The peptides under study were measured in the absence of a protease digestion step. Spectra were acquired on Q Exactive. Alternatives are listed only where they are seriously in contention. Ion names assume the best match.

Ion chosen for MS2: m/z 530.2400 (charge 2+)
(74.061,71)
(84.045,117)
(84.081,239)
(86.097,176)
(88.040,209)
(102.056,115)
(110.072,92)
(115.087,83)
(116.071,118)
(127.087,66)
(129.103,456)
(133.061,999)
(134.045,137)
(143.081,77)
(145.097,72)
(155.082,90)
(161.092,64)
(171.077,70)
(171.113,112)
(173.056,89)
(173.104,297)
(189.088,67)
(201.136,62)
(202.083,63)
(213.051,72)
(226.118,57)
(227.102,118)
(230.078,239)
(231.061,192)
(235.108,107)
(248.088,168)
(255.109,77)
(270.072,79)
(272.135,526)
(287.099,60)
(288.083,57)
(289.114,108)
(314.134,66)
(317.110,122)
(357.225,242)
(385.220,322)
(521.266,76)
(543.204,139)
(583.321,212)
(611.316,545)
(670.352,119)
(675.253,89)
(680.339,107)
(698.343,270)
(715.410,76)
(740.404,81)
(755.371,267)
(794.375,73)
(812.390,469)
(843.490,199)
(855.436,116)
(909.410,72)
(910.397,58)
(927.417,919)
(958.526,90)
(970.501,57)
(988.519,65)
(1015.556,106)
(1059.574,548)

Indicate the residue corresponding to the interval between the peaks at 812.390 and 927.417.
The spacing of 115.027 matches aspartate (D), whose residue mass is 115.027.

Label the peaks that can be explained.
84.05 E-H2O immonium, 88.04 D immonium, 102.06 E immonium, 133.06 y1+, 202.08 internal SN, 227.10 internal EP, 230.08 y2-H2O+, 231.06 y2-NH3+, 248.09 y2+, 314.13 internal EPS, 317.11 internal SND, 357.23 a3+, 385.22 b3+, 583.32 a5+, 611.32 b5+, 670.35 a6+, 675.25 y6+, 680.34 b6-H2O+, 698.34 b6+, 794.38 b7-H2O+, 812.39 b7+, 909.41 b8-H2O+, 910.40 b8-NH3+, 927.42 b8+

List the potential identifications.
VREEPSNDN
Match confidence: 95%
Lower-ranked matches: none

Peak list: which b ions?
b3, b5, b6, b7 and b8.

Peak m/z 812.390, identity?
You are looking at b7+ at m/z 812.390, which corresponds to the first 7 residues (VREEPSN), charge 1+.

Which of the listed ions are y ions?
y1, y2 and y6.

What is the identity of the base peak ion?
Assignment for m/z 133.061: y1+, i.e. the last residue (N), charge 1+.